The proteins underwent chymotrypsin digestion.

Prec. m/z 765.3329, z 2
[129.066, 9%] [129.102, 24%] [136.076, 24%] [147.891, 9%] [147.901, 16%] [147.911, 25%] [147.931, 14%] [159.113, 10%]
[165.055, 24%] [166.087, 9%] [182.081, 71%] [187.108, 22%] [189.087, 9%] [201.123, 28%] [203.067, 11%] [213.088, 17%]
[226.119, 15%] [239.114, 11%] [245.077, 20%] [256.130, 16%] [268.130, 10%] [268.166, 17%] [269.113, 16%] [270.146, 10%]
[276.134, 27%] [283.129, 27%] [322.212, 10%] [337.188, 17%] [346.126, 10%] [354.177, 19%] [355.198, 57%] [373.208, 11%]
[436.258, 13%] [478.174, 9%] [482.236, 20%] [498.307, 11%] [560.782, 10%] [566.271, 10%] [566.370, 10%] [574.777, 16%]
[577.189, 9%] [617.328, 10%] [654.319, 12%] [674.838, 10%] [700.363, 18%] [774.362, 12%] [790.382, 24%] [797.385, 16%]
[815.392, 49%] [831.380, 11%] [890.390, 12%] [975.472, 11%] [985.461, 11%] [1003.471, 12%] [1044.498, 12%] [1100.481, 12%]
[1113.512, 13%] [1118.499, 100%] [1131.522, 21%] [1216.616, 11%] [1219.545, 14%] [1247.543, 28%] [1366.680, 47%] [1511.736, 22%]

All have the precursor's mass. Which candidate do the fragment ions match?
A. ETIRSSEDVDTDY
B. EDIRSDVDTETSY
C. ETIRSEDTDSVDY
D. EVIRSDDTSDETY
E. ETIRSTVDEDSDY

Candidate D. Matched b and y fragment ions: 1 for A, 4 for B, 2 for C, 8 for D and 1 for E.

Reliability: very high, 99%
Peak annotations: y1 182.081, y2 283.129, b4 498.307, b6 700.363, b7 815.392, b9 1003.471, b10 1118.499, b11 1247.543, b7-H2O 797.385, b9-H2O 985.461, b10-H2O 1100.481, a2 201.123, a9 975.472, a11 1219.545, DET internal 346.126, immonium Y 136.076